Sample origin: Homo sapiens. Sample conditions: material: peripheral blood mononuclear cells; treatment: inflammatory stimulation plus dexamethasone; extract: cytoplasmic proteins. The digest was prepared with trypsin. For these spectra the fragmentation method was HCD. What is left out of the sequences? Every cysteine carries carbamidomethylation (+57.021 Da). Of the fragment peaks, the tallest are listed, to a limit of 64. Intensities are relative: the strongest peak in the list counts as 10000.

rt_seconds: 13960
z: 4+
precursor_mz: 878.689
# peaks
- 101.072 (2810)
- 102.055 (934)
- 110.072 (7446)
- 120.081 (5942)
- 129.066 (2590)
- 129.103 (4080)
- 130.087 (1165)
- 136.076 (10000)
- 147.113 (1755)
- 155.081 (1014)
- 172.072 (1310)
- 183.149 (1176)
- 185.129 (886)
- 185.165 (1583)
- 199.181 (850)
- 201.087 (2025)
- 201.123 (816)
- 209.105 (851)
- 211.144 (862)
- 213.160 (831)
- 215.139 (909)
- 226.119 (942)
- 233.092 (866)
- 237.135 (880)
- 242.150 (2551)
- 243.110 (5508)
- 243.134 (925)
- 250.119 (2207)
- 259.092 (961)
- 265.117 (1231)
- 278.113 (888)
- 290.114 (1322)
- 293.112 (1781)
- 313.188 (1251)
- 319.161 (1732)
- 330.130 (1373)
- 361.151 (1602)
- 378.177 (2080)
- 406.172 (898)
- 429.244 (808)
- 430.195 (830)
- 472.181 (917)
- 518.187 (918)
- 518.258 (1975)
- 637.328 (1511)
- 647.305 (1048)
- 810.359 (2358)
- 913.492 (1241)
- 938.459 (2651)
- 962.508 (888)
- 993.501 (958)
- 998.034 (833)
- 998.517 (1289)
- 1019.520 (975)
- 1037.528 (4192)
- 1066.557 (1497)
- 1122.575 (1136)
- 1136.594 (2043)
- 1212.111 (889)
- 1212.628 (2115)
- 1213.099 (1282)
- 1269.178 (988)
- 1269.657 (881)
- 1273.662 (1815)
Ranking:
1. AGNYEEALQLYQHAVQYFLHVVKYEAQGDK (very strong)
Modifications: none
Calculated mass: 3510.7208 Da
Intensity explained: 78%
Cleavages seen: 16 of 29
Protein match: Vacuolar protein sorting-associated protein 4B (VPS4B, O75351)
Location: 24-53
Assignments:
147.113 y1
319.161 y3
518.258 y5
647.305 y6
810.359 y7
938.459 y8
1037.528 y9
1136.594 y10
1273.662 y11
637.328 y11++
962.508 y16++
998.034 y17++
1066.557 y18++
1212.111 y20++
129.066 b2
243.110 b3
406.172 b4
129.103 y1-H2O
130.087 y1-NH3
430.195 y4-NH3
1019.520 y9-H2O
518.187 b5-NH3
101.072 a2
378.177 a4
172.072 internal GN
185.129 internal AL
201.087 internal EA
209.105 internal HA
237.135 internal HV
242.150 internal LQ
250.119 internal NY-CO
259.092 internal EE
265.117 internal YE-CO
278.113 internal NY
293.112 internal YE
313.188 internal ALQ
330.130 internal EEA
102.055 immonium E
110.072 immonium H
120.081 immonium F
136.076 immonium Y